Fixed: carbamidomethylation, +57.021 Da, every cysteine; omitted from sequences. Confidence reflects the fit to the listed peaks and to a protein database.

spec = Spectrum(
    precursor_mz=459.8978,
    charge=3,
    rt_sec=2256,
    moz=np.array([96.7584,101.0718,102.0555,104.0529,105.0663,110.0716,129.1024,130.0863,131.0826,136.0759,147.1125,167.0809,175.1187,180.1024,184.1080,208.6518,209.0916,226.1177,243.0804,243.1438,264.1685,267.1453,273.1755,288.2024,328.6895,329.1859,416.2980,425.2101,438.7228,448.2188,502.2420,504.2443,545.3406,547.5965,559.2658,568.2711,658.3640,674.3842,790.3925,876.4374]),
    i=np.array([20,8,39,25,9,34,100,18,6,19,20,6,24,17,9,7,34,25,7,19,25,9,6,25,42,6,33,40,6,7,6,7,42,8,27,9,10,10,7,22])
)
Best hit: NKQMSDEELRK (firm)
Molecular formula: C55H96N18O21S | Mass error: -0.2 ppm | Share of listed intensity explained: 63% | Bond coverage: 7 of 10 | Neutral mass: 1376.672 Da
Assigned peaks: imm Q (101.0718), imm E (102.0555), imm M (104.0529), y1-H2O (129.1024), y1-NH3 (130.0863), y1 (147.1125), y3(2+) (208.6518), b2-NH3 (226.1177), b2 (243.1438), y4-H2O(2+) (264.1685), y4(2+) (273.1755), y5-H2O(2+) (328.6895), y5-NH3(2+) (329.1859), y3 (416.2980), y7(2+) (438.7228), b4 (502.2420), y8(2+) (504.2443), y4 (545.3406), y9-H2O(2+) (559.2658), y9(2+) (568.2711), y5 (674.3842), y7 (876.4374)

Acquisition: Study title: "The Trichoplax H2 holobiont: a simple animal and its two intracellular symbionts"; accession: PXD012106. organism=Trichoplax sp. H2. Recorded for this sample: material: whole animals. Proteins were proteolysed with trypsin. Setup: Q Exactive, HCD.